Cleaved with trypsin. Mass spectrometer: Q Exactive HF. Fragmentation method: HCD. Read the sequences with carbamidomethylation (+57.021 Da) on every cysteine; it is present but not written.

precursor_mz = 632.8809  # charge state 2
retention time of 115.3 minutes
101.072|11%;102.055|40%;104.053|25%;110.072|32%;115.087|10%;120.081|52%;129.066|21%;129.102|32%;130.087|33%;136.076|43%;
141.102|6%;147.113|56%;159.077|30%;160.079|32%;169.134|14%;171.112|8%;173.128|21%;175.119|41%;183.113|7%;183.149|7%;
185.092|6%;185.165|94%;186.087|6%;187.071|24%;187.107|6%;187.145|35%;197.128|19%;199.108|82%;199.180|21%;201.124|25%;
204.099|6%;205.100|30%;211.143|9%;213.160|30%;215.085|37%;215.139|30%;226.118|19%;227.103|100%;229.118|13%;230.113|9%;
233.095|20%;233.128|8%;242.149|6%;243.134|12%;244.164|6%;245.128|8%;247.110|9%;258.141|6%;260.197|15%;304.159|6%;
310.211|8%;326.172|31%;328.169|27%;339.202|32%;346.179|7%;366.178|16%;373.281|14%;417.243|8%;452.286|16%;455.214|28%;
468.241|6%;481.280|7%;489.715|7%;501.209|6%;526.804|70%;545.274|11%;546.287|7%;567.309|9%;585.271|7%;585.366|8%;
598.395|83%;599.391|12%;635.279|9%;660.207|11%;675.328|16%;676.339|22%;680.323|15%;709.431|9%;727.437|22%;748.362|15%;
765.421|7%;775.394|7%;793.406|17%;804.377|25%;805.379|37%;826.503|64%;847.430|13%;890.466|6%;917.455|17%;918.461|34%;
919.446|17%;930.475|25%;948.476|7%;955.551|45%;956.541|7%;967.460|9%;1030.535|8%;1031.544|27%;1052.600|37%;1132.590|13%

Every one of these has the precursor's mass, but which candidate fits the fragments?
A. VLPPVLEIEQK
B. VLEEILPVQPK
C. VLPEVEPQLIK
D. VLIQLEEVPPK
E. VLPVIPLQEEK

Answer: C
Tally of matched b and y ions: 6 for A, 5 for B, 11 for C, 5 for D and 6 for E.

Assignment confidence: very strong, 99%
Identified fragments: 147.113 = y1 +K, 260.197 = y2 +I, 373.281 = y3 +L, 598.395 = y5 +PQ, 727.437 = y6 +E, 826.503 = y7 +V, 955.551 = y8 +E, 1052.600 = y9 +P, 526.804 = y9^2+, 213.160 = b2 +VL, 310.211 = b3 +P, 129.102 = y1-H2O, 130.087 = y1-NH3, 709.431 = y6-H2O, 185.165 = a2, 326.172 = PEV internal, 339.202 = PQL internal, 452.286 = PQLI internal, 455.214 = PEVE internal, 680.323 = PEVEPQ internal, 101.072 = Q immonium, 102.055 = E immonium
Probable co-eluting peptide: MTLLEEELER/2 at m/z 631.82, with 175.119 = y1, 233.095 = b2, 304.159 = y2, 346.179 = b3, 417.243 = y3, 546.287 = y4, 675.328 = y5, 804.377 = y6, 917.455 = y7